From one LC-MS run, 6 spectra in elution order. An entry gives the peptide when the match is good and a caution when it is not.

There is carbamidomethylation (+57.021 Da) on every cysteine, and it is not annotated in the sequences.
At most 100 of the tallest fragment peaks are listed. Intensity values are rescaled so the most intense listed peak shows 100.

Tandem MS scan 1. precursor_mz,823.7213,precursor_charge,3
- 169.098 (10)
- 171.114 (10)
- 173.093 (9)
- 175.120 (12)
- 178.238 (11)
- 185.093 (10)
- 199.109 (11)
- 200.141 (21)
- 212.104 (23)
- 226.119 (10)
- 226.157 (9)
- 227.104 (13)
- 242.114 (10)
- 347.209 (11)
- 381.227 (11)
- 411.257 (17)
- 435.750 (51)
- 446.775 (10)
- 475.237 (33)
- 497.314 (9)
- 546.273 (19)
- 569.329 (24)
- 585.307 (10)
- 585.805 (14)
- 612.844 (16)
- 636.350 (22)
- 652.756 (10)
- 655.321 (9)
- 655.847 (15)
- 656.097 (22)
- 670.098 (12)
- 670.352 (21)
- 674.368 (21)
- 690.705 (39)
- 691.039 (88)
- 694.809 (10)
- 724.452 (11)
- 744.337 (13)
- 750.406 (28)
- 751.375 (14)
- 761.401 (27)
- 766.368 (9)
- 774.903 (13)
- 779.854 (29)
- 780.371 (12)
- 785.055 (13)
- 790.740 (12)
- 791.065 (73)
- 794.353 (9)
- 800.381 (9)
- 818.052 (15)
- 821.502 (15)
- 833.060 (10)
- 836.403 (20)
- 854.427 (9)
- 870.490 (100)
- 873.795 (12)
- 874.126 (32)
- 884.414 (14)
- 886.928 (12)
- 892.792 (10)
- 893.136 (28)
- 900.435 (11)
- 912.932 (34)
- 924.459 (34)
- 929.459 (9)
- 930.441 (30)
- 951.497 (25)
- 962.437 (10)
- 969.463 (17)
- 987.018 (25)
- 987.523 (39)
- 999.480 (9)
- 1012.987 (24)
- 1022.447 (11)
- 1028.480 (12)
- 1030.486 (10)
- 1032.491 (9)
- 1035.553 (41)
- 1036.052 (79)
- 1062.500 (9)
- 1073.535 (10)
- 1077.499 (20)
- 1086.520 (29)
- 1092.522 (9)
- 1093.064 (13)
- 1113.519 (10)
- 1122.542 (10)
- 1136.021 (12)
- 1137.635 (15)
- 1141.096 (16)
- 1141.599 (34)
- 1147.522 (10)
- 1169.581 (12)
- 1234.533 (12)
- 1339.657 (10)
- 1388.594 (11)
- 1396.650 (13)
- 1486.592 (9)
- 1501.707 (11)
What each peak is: 475.237 (y4) | 546.273 (y5 +A) | 674.368 (y6 +K) | 870.490 (y8 +PV) | 435.750 (y8^2+) | 569.329 (y11^2+ +PGL) | 612.844 (y12^2+ +S) | 670.352 (y13^2+ +D) | 200.141 (b2 +AK) | 347.209 (b3 +F) | 1486.592 (b14) | 962.437 (b18^2+) | 884.414 (y17-H3PO4^2+) | 912.932 (y18-H3PO4^2+) | 969.463 (y19-H3PO4^2+) | 1012.987 (y20-H3PO4^2+) | 1086.520 (y21-H3PO4^2+) | 1234.533 (b12-H3PO4) | 1388.594 (b14-H3PO4) | 694.809 (b14-H3PO4^2+) | 791.065 (precursor-H3PO4^3+) | 818.052 (precursor-NH3^3+) | 242.114 (SPG internal)
Peptide matches:
1) AKFSIGS(+79.97)DEDDSPGLPVKAPCAK 0.90
2) AKFSIGSDEDDS(+79.97)PGLPVKAPCAK 0.05
The peaks do not settle the modification site.
Mods: phosphorylation on S7; Formula: C103H166N27O39PS; Source protein: Anion exchange protein 3 (Slc4a3, P16283); Species: Mus musculus

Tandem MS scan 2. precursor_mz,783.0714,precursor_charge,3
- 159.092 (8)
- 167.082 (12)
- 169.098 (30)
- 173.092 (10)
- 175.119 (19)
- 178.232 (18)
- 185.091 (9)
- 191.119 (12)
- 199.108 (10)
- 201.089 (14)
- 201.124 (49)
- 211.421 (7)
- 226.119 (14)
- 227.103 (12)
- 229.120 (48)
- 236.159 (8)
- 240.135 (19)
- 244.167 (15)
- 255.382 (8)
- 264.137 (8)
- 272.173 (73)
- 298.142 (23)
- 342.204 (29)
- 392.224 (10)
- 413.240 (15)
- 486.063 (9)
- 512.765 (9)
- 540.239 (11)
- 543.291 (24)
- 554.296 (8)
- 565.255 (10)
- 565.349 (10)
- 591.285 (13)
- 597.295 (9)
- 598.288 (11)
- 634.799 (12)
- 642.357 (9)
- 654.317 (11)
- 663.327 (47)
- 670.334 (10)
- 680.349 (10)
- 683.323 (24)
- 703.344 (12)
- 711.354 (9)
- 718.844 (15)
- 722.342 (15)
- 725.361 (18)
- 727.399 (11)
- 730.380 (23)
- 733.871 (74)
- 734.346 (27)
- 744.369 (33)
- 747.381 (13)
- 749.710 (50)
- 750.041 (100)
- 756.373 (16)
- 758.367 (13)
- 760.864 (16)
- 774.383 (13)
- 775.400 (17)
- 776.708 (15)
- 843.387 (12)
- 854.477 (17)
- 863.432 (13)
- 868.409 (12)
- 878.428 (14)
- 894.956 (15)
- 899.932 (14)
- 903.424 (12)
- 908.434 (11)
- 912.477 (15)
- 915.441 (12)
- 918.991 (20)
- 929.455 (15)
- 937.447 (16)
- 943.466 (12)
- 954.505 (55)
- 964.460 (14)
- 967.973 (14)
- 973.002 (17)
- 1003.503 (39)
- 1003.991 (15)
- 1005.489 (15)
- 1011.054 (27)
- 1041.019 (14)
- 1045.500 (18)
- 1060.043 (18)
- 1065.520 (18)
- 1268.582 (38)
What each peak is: 175.119 (y1 +R) | 272.173 (y2 +P) | 663.327 (y5 +PLT(+79.97)) | 863.432 (y7 +TV) | 1065.520 (y9 +TT) | 775.400 (y13^2+) | 967.973 (y16^2+ +EQQ) | 1003.503 (y17^2+ +A) | 1060.043 (y18^2+ +L) | 229.120 (b2 +DL) | 342.204 (b3 +L) | 413.240 (b4 +A) | 670.334 (b6 +EQ) | 565.349 (y5-H3PO4) | 744.369 (y6-H2O) | 854.477 (y15-H3PO4^2+) | 894.956 (y15-NH3^2+) | 918.991 (y16-H3PO4^2+) | 954.505 (y17-H3PO4^2+) | 1011.054 (y18-H3PO4^2+) | 878.428 (b8-NH3) | 733.871 (b13-H2O^2+) | 201.124 (a2)
Peptide matches:
1) DLLAEQQPHHLTTTVPLT(+79.97)PR 0.98
Mods: phosphorylation on T18; Formula: C100H164N29O34P; Source protein: Endonuclease/exonuclease/phosphatase family domain-containing protein 1 (Eepd1, Q3TGW2); Species: Mus musculus

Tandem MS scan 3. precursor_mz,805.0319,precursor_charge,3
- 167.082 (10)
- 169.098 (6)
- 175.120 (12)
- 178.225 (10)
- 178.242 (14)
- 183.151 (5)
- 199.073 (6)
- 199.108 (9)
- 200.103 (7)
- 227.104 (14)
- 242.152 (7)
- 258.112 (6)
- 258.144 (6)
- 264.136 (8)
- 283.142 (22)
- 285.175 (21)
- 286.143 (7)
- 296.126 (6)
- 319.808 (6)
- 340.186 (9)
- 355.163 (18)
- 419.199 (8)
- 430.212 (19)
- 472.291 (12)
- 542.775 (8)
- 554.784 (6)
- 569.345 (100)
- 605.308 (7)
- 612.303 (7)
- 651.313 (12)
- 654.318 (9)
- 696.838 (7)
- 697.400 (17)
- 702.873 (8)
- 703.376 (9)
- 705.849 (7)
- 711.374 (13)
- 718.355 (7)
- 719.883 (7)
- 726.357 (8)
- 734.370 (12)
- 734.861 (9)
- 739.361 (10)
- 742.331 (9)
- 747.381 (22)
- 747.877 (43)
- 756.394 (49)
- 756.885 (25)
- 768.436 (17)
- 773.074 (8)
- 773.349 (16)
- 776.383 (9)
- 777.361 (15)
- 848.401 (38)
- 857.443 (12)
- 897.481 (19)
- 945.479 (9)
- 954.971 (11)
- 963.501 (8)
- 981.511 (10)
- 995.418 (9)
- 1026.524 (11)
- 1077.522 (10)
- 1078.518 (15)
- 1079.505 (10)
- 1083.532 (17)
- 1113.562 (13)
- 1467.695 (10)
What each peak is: 175.120 (y1 +R) | 472.291 (y4 +PLS) | 569.345 (y5 +P) | 285.175 (y5^2+) | 697.400 (y6 +Q) | 768.436 (y7 +A) | 897.481 (y8 +E) | 1026.524 (y9 +E) | 1113.562 (y10 +S) | 1467.695 (y13 +PEQ) | 734.370 (y13^2+) | 200.103 (b2 +AQ) | 612.303 (y11-H2O^2+) | 283.142 (b3-H3PO4) | 430.212 (b4-H3PO4) | 777.361 (b7-H3PO4) | 848.401 (b8-H3PO4) | 355.163 (PEQ internal)
Peptide matches:
1) AQT(+79.97)FPSYAPEQSEEAQPPLSR 0.60
2) AQTFPS(+79.97)YAPEQSEEAQPPLSR 0.40
The peaks do not settle the modification site.
Source protein: Docking protein 6 (Dok6, Q2MHE5); Species: Mus musculus

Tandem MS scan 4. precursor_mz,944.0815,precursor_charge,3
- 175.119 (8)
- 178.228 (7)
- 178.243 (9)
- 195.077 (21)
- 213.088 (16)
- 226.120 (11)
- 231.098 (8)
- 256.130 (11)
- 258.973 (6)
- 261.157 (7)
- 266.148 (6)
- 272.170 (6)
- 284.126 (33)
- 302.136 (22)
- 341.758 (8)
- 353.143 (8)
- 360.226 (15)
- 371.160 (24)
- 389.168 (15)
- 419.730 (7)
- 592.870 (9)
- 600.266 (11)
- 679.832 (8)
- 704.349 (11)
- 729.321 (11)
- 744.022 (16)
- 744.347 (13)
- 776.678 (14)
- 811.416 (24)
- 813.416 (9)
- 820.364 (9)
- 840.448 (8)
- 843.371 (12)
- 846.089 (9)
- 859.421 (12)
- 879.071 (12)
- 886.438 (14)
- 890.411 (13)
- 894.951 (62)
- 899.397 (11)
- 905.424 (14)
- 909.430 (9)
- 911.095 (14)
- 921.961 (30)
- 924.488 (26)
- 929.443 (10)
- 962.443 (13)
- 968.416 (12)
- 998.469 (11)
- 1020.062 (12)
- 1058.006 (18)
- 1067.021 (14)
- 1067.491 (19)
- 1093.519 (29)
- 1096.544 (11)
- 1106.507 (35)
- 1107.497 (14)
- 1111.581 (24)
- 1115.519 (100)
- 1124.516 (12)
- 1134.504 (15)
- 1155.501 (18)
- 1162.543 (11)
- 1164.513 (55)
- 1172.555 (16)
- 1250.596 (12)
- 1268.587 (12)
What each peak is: 261.157 (y2 +NK) | 360.226 (y3 +V) | 962.443 (y9) | 1134.504 (y11 +GD) | 1164.513 (y21^2+) | 231.098 (b2 +(+42.01)-TS) | 302.136 (b3 +A) | 389.168 (b4 +S) | 600.266 (b6 +NP) | 1115.519 (y21-H3PO4^2+) | 1155.501 (y21-H2O^2+) | 1172.555 (y22-H3PO4^2+) | 213.088 (b2-H2O) | 284.126 (b3-H2O) | 371.160 (b4-H2O)
Peptide matches:
1) (+42.01)-TSASNPPAFRLETS(+79.97)DGDEEGSAEVNK 0.55
2) (+42.01)-TSASNPPAFRLET(+79.97)SDGDEEGSAEVNK 0.35
The peaks do not settle the modification site.
Source protein: Transient receptor potential cation channel subfamily V member 2 (Trpv2, Q9WTR1); Species: Mus musculus

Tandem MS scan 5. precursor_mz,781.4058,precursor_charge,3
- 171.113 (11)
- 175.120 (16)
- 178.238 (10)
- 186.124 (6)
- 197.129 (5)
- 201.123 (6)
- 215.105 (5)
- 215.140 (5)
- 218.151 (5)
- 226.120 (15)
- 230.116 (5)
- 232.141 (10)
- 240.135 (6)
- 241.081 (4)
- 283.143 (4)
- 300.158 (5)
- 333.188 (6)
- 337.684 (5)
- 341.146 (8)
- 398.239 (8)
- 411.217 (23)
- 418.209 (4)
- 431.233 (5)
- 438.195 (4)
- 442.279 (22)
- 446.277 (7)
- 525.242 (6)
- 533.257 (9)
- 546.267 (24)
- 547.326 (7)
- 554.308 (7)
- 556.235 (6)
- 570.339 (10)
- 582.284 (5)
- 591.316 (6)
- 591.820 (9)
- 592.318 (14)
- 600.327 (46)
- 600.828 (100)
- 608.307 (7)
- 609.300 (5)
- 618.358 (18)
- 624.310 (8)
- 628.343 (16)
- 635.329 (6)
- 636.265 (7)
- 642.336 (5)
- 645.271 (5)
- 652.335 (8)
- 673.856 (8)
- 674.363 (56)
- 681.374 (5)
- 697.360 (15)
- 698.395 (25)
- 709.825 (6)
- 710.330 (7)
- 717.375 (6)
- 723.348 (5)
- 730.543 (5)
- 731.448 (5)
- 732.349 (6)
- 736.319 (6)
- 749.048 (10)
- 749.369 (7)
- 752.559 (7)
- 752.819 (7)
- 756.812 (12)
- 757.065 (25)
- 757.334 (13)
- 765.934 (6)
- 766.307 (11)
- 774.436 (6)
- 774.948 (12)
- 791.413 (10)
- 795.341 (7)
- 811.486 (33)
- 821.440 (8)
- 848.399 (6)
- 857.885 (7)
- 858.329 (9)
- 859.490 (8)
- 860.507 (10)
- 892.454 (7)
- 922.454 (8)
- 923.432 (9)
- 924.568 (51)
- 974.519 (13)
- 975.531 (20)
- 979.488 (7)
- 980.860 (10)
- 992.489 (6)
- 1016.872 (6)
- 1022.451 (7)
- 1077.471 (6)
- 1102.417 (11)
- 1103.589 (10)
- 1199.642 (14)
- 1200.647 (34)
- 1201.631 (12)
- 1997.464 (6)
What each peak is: 175.120 (y1 +R) | 232.141 (y2 +G) | 442.279 (y4 +PL) | 570.339 (y5 +Q) | 698.395 (y6 +Q) | 811.486 (y7 +L) | 924.568 (y8 +L) | 774.436 (y14^2+) | 922.454 (y16^2+ +S(+79.97)E) | 171.113 (b2 +VA) | 795.341 (b7) | 1077.471 (b10 +PGQ) | 681.374 (y6-NH3) | 765.934 (y14-NH3^2+) | 240.135 (b3-H2O) | 697.360 (b7-H3PO4) | 979.488 (b10-H3PO4) | 283.143 (PGQ internal) | 525.242 (PGQQN internal) | 624.310 (PGQQNV internal)
Peptide matches:
1) VASIQS(+79.97)EPGQQNVLLQQPLGR 0.55
2) VAS(+79.97)IQSEPGQQNVLLQQPLGR 0.40
The peaks do not settle the modification site.
Source protein: Protein unc-80 homolog (Unc80, Q8BLN6); Species: Mus musculus
Probably mixed in: VDFPQDQLATLTGR/2 at m/z 780.91, with 215.105 (b2) | 333.188 (y3) | 446.277 (y4) | 547.326 (y5) | 618.358 (y6) | 731.448 (y7) | 1199.642 (y11)

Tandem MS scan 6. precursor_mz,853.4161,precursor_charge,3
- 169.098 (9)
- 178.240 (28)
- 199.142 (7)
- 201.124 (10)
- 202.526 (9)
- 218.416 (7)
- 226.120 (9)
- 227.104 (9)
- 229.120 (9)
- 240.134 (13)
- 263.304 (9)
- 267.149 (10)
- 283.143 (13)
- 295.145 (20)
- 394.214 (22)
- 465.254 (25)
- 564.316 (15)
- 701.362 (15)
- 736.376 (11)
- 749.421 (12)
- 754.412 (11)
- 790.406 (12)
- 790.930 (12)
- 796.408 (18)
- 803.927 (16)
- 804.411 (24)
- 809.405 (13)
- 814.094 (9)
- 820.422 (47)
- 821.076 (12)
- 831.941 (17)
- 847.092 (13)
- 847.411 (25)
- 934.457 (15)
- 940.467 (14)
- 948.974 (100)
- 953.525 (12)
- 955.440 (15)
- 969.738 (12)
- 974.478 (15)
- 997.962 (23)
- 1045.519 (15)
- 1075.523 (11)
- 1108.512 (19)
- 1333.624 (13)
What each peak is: 790.406 (y8) | 847.411 (y9 +G) | 934.457 (y10 +S) | 1108.512 (y12 +SS) | 1333.624 (y14 +PQ) | 997.962 (y20^2+) | 295.145 (b2 +FF) | 394.214 (b3 +V) | 465.254 (b4 +A) | 564.316 (b5 +V) | 948.974 (y20-H3PO4^2+) | 267.149 (a2) | 283.143 (PGQ internal)
Peptide matches:
1) FFVAVPGQVIS(+79.97)PQSSSGGADLTADK 0.90
Mods: phosphorylation on S11; Formula: C110H173N28O40P; Source protein: C-Jun-amino-terminal kinase-interacting protein 4 (Spag9, Q58A65); Species: Mus musculus

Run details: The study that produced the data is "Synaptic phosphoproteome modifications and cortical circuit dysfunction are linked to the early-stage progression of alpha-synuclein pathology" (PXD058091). The sample under study is from Mus musculus. Recorded for this sample: strain: C57; material: sensorimotor cortex homogenate; treatment: alpha-synuclein preformed fibrils; time: 3 months post-injection; extract: phosphopeptide enrichment (PolyMAC). The proteins underwent trypsin digestion. Mass spectrometer: Orbitrap Fusion Lumos. Fragmentation method: HCD.